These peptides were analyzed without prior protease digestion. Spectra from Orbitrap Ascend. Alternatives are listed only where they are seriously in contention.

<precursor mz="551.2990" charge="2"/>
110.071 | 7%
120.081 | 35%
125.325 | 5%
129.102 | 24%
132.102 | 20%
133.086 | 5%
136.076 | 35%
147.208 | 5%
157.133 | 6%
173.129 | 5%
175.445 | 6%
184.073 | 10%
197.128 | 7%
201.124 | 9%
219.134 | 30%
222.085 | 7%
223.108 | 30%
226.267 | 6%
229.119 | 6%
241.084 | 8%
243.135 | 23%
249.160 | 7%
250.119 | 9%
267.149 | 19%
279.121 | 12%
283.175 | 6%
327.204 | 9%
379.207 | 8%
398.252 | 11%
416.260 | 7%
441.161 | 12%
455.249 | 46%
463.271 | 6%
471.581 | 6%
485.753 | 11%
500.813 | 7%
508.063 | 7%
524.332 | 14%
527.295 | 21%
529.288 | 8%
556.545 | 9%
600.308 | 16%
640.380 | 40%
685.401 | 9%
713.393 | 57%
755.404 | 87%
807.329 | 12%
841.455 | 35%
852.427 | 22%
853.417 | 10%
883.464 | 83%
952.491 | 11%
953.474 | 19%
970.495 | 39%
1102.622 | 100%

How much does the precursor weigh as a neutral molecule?
Neutral mass = 2 × (m/z − 1.00728) = 1100.583 Da.

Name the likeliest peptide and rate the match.
RLQELDQSL, very strong

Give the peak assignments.
- 755.404: b6
- 883.464: b7
- 640.380: b5
- 970.495: b8
- 219.134: y2
- 527.295: b4
- 132.102: y1
- 953.474: b8-17
- 485.753: b8^2
- 952.491: b8-18
- 398.252: b3
- 201.124: y2-18

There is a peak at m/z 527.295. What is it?
Peak m/z 527.295 -> b4: the first 4 residues (RLQE), charge 1+.